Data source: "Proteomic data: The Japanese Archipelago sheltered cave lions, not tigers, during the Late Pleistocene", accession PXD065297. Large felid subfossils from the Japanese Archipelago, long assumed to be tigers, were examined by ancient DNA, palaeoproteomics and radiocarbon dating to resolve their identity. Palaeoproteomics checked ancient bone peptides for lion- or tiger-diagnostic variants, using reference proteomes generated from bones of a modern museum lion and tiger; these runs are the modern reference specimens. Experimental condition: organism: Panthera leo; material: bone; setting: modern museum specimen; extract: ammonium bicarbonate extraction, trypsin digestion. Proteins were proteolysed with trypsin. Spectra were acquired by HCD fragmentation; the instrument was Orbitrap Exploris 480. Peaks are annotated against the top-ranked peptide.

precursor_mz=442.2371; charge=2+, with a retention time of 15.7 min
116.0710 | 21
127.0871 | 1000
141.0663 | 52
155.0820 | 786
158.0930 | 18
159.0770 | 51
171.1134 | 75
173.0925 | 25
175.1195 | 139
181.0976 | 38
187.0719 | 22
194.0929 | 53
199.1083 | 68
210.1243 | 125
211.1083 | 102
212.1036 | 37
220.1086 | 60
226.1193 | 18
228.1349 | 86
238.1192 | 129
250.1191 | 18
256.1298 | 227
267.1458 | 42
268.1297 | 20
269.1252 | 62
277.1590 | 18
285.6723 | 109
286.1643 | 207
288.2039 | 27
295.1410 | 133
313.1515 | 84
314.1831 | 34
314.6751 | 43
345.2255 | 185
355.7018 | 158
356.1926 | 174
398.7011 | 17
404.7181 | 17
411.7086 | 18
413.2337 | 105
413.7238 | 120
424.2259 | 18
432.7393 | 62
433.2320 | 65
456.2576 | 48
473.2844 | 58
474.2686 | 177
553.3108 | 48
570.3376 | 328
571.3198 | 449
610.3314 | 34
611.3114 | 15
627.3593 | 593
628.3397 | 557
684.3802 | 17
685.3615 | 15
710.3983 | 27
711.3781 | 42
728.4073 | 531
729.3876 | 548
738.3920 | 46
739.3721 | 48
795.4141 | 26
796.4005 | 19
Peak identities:
a2	127.0871
b2	155.0820
y6	628.3397
y7	729.3876
y5	571.3198
b3	256.1298
y5++	286.1643
y3	345.2255
y4	474.2686
y7-H2O++	356.1926
y1	175.1195
b4-H2O	295.1410
b3-H2O	238.1192
y8++	413.7238
a3	228.1349
b4	313.1515
internal-GI	171.1134
internal-PT	199.1083
prec-H2O++	433.2320
internal-TG-H2O	141.0663
internal-TG	159.0770
y4-H2O	456.2576
y6++	314.6751
y7-H2O	711.3781
internal-PT-H2O	181.0976
y2	288.2039
internal-Q(deam)G	187.0719
y1-NH3	158.0930
y8-H2O++	404.7181
y6-NH3	611.3114
Rank 1: GPTGPQ(deam)GIR [probable, 95%]
Modifications: deamidation on Q6
Elemental formula: C37H62N12O13
Calculated mass: 882.4559 Da
Precursor mass error: +4.2 ppm
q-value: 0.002
Measured neutral mass: 882.460 Da
Order not shown by the fragments: none